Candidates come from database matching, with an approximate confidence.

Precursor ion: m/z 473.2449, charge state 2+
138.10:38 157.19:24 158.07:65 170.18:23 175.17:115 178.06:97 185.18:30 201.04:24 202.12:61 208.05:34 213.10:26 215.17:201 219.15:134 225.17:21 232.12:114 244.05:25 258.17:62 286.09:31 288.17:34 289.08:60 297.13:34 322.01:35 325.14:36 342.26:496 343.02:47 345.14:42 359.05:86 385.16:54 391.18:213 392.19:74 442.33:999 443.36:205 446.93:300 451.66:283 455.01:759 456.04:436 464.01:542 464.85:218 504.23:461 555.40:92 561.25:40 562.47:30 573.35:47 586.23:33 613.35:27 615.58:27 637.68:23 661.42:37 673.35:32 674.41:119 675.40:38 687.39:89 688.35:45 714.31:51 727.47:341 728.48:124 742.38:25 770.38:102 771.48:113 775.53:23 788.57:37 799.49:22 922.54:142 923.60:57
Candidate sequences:
  AM(ox)D(cam)IPIGR (prob. 0.90)
Modified residues: oxidation on M2 and carbamidomethylation on D3; Elemental formula: C39H68N12O13S; Precursor error: +0.3 ppm; Cleavages seen: 6 of 7; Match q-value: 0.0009; Species: Saccharomyces cerevisiae; Measured neutral mass: 944.475 Da
Ions assigned: y1+ +R at 175.17, y2+ +G at 232.12, y3+ +I at 345.14, y4+ +P at 442.33, y5+ +I at 555.40, y6+ +D(cam) at 727.47, b2+ +AM(ox) at 219.15, b3+ +D(cam) at 391.18, b4+ +I at 504.23, b6+ +PI at 714.31, b7+ +G at 771.48, y1-H2O+ at 157.19, y1-NH3+ at 158.07, y2-NH3+ at 215.17, b2-H2O+ at 201.04, a5+ at 573.35, precursor-H2O++ at 464.01, b3+ isotope at 392.19, y4+ isotope at 443.36, y6+ isotope at 728.48

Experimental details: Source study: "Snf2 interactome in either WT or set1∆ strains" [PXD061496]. The sample comes from Saccharomyces cerevisiae. Experimental condition: material: Snf2-GFP affinity purification; extract: GFP nanobody pull-down, in-gel trypsin digest. Protein digestion was performed with trypsin. The data come from Orbitrap Fusion. Fragment m/z values are accurate only to about 0.5.